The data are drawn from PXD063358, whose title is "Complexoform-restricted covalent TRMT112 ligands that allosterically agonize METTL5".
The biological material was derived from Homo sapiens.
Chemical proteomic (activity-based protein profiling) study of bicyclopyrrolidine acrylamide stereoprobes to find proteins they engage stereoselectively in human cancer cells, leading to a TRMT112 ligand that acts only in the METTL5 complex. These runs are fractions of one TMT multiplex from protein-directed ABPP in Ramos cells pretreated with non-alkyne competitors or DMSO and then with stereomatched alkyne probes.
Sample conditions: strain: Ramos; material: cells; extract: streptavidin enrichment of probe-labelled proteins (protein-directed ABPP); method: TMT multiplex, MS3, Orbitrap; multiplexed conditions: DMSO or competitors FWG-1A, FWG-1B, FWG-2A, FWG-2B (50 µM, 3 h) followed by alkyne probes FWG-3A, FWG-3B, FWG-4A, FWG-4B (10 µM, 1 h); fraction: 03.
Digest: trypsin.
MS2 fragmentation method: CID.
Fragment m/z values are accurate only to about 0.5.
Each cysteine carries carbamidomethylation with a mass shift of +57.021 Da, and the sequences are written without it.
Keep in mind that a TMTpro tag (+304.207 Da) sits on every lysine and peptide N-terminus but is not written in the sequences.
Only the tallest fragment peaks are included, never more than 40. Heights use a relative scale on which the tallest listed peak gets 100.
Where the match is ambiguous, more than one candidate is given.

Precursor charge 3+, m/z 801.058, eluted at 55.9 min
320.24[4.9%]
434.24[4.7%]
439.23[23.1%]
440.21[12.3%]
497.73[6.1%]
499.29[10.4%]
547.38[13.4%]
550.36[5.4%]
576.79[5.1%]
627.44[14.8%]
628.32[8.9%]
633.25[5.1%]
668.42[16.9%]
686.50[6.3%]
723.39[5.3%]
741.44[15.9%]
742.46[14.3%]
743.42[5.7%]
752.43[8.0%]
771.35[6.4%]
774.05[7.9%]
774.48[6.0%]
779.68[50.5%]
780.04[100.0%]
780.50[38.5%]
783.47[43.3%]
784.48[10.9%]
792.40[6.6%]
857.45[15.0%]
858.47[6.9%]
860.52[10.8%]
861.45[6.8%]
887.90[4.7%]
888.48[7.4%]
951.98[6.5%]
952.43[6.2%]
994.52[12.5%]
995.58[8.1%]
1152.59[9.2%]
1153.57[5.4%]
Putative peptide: ELPTDM[Oxidation]ELSAHDDGAPAGVR - 0.99
Backbone bonds with an ion: 10 of 19; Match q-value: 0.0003; Protein match: A-kinase anchor protein 13 (AKAP13, Q12802); Protein's organism: Homo sapiens
Assignments: 434.24 [b1], 497.73 [y10^2], 499.29 [y5], 547.38 [b2], 576.79 [y12^2], 627.44 [y7], 633.25 [y13^2], 742.46 [y8], 743.42 [y8 M+1], 771.35 [y15^2], 857.45 [y9], 858.47 [y9 M+1], 860.52 [b5], 861.45 [b5 M+1], 887.90 [b13^2], 951.98 [b15^2], 994.52 [y10], 995.58 [y10 M+1], 1152.59 [y12], 1153.57 [y12 M+1]